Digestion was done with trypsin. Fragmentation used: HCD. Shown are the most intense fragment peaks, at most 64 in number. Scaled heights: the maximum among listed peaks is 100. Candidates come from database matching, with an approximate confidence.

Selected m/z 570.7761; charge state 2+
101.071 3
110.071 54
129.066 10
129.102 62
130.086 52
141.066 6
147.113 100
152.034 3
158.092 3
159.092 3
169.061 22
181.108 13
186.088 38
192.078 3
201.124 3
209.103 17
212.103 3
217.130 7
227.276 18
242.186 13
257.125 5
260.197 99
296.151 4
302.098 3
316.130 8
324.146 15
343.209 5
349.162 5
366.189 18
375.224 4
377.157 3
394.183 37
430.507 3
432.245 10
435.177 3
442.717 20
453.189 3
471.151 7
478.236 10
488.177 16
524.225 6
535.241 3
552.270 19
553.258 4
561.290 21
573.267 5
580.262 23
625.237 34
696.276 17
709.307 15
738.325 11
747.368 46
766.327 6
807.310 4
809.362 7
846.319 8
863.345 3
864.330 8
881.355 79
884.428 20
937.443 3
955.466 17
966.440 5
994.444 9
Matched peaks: {"y1+": 147.113, "y2+": 260.197, "y3+": 375.224, "y4+": 432.245, "y5+": 561.290, "y6+": 747.368, "y7+": 884.428, "y7++": 442.717, "y8+": 955.466, "y8++": 478.236, "b2+": 186.088, "b3+": 257.125, "b4+": 394.183, "b5+": 580.262, "b6+": 709.307, "b7+": 766.327, "b8+": 881.355, "b9+": 994.444, "y1-H2O+": 129.102, "y1-NH3+": 130.086, "y2-H2O+": 242.186, "b2-NH3+": 169.061, "b4-NH3+": 377.157, "b8-H2O+": 863.345, "b8-NH3+": 864.330, "a2+": 158.092, "a4+": 366.189, "a5+": 552.270, "a9+": 966.440, "internal AH-CO": 181.108, "internal AH": 209.103, "internal HW-CO": 296.151, "internal EGD": 302.098, "internal WE": 316.130, "internal HW": 324.146, "internal HWE-H2O": 435.177, "internal HWE": 453.189, "internal WEGD": 488.177, "internal AHWE": 524.225, "immonium Q": 101.071, "immonium H": 110.071, "immonium W": 159.092}
Shortlist:
1) GQAHWEGDIK | confident, 99%
Modifications: none
Formula: C50H73N15O16
Theoretical neutral mass: 1139.5360 Da
Intensity explained: 84%
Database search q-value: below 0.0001
Precursor neutral mass: 1139.538 Da
Stretches of unproven order: G1-Q2